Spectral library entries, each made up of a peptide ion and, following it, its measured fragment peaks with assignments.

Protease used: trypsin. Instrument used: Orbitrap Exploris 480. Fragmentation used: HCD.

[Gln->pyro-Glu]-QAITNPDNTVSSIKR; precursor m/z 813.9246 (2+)
#1 110.071;239
#2 120.080;322
#3 129.102;522
#4 130.086;101
#5 136.075;233
#6 147.111;163
#7 165.101;170
#8 171.076;59
#9 172.072;67
#10 173.128;67
#11 175.118;390 [y1+]
#12 193.096;62
#13 197.128;81
#14 200.139;171
#15 201.124;65
#16 213.085;164
#17 215.046;59
#18 215.139;98
#19 216.097;179
#20 217.134;58
#21 227.103;59
#22 232.075;132
#23 234.144;80
#24 235.081;79
#25 240.098;72
#26 243.135;95
#27 244.131;75
#28 244.165;60
#29 252.110;108
#30 258.108;69
#31 260.195;61
#32 268.164;195 [a3+]
#33 270.108;100
#34 274.189;60
#35 276.132;230
#36 288.203;100
#37 296.159;189 [b3+]
#38 297.158;62
#39 298.140;108
#40 299.138;65
#41 310.140;64
#42 327.130;139 [internal NPD]
#43 331.233;58
#44 341.181;431
#45 361.116;84
#46 379.197;283 [b4-H2O+]
#47 387.156;67
#48 397.207;207 [b4+]
#49 404.190;60
#50 406.196;144
#51 428.173;156
#52 446.188;57
#53 448.216;77
#54 483.213;146
#55 503.330;63 [y4+]
#56 516.319;66
#57 550.296;78 [y10-NH3++]
#58 554.261;65
#59 558.801;371 [y10++]
#60 569.323;116
#61 590.359;119 [y5+]
#62 593.258;78
#63 596.299;88
#64 597.309;96
#65 612.328;88
#66 628.368;90
#67 667.340;60
#68 668.344;102
#69 673.349;207
#70 689.433;74 [y6+]
#71 740.479;67
#72 773.421;61
#73 790.487;80 [y7+]
#74 796.405;98
#75 797.425;138
#76 805.391;70
#77 805.919;72
#78 806.410;69
#79 837.528;645
#80 904.522;199 [y8+]
#81 905.515;108
#82 966.574;112
#83 967.566;59
#84 1019.546;121 [y9+]
#85 1034.466;68
#86 1035.496;64
#87 1095.625;147
#88 1096.610;74
#89 1098.584;86 [y10-H2O+]
#90 1099.587;121 [y10-NH3+]
#91 1116.594;1000 [y10+]
#92 1142.533;58
#93 1213.637;71 [y11-NH3+]
#94 1224.654;216
#95 1230.648;103 [y11+]
#96 1265.593;78
#97 1331.696;67 [y12+]
#98 1335.692;64
#99 1336.616;73
#100 1352.718;167
Match confidence: 0.99

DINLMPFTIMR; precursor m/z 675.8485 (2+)
#1 110.070;87
#2 115.086;35
#3 116.071;35
#4 119.048;33
#5 120.080;359 [Imm-F]
#6 127.086;29
#7 129.065;36
#8 129.101;306
#9 130.086;65
#10 136.075;279
#11 141.102;50
#12 143.117;54
#13 145.096;44
#14 147.112;119
#15 155.080;47
#16 157.132;85
#17 158.092;27 [y1-NH3+]
#18 159.076;36
#19 159.091;58
#20 159.112;27
#21 169.097;37
#22 169.133;38
#23 171.111;36
#24 173.091;76
#25 173.128;60
#26 175.118;153 [y1+]
#27 183.112;64
#28 183.148;43
#29 185.092;42
#30 185.128;63
#31 185.163;36
#32 186.088;28
#33 187.071;24
#34 187.107;41
#35 187.144;37 [internal TI-CO]
#36 196.059;33
#37 197.127;50 [internal TI-H2O]
#38 199.071;21
#39 199.107;36
#40 199.180;44
#41 200.138;173 [internal IN-CO]
#42 201.086;27
#43 201.122;500 [a2+]
#44 202.081;53
#45 211.144;32
#46 213.087;21
#47 215.138;66 [internal TI]
#48 217.134;38 [internal LM-CO]
#49 225.123;21
#50 226.154;40
#51 227.100;34
#52 228.133;163 [internal IN]
#53 229.117;292 [b2+]
#54 233.164;37
#55 235.108;46
#56 239.137;21
#57 242.148;28
#58 244.095;21
#59 244.134;27
#60 244.164;183
#61 245.128;38 [internal LM]
#62 256.165;54
#63 258.143;37
#64 267.133;24
#65 268.165;28
#66 270.109;22
#67 270.144;21
#68 284.124;21
#69 289.132;24 [y2-NH3+]
#70 301.150;25
#71 306.155;21 [y2+]
#72 313.186;23
#73 325.146;41 [b3-H2O+]
#74 330.178;21
#75 343.159;569 [b3+]
#76 346.175;53 [internal PFT]
#77 348.193;24
#78 359.176;23
#79 382.706;32 [y6++]
#80 411.225;24
#81 421.728;23
#82 428.246;44 [a4+]
#83 456.245;111 [b4+]
#84 459.260;28 [internal PFTI]
#85 494.257;39
#86 520.286;39 [y4+]
#87 667.348;28 [y5+]
#88 747.378;56 [y6-NH3+]
#89 764.408;1000 [y6+]
#90 791.435;22
#91 878.435;33 [y7-NH3+]
#92 891.498;32
#93 895.443;360 [y7+]
#94 979.490;27
#95 1008.534;119 [y8+]
#96 1012.478;23
#97 1090.529;27
#98 1104.600;22
#99 1122.576;146 [y9+]
#100 1153.601;22
Match confidence: 0.99

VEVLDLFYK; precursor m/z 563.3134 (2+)
#1 110.070;349
#2 112.086;63
#3 115.085;65
#4 119.048;215
#5 119.164;45
#6 120.080;971 [Imm-F]
#7 129.101;622 [y1-H2O+]
#8 130.085;189 [y1-NH3+]
#9 132.101;129
#10 136.074;421 [Imm-Y]
#11 141.101;71
#12 143.116;238
#13 147.111;372 [y1+]
#14 155.080;55
#15 155.117;69
#16 157.132;233
#17 158.091;67
#18 159.090;143
#19 169.096;92
#20 169.133;53
#21 171.111;120
#22 173.126;118
#23 175.117;292
#24 183.109;89
#25 185.127;113
#26 185.164;154 [internal VL-CO]
#27 187.107;62
#28 191.117;59
#29 197.126;84
#30 199.180;131
#31 200.138;200
#32 201.086;71
#33 201.121;1000 [a2+]
#34 205.096;81
#35 209.102;112
#36 211.142;61
#37 213.084;114
#38 213.157;98 [internal VL]
#39 215.137;138
#40 227.101;97
#41 227.173;51
#42 228.133;142
#43 229.116;869 [b2+]
#44 233.163;132 [internal LF-CO]
#45 243.133;58
#46 245.185;97
#47 246.089;93
#48 249.122;73
#49 261.158;109 [internal LF]
#50 262.118;76
#51 283.139;49
#52 284.195;52
#53 310.173;220 [y2+]
#54 312.150;82
#55 328.183;229 [b3+]
#56 342.197;63 [internal EVL]
#57 376.184;92 [internal DLF]
#58 391.183;60
#59 421.176;62
#60 457.234;202 [y3+]
#61 489.271;51
#62 520.243;150
#63 546.156;61
#64 570.319;155 [y4+]
#65 571.312;72
#66 573.260;81
#67 599.328;54
#68 600.312;56
#69 609.328;48
#70 617.334;79
#71 643.286;69
#72 644.331;63
#73 665.845;72
#74 667.309;130
#75 668.324;66 [y5-NH3+]
#76 685.345;194 [y5+]
#77 781.357;370
#78 798.433;275 [y6+]
#79 821.386;61
#80 852.409;108
#81 880.424;184
#82 897.501;343 [y7+]
#83 1026.534;72 [y8+]
#84 1128.612;73
Match confidence: 0.99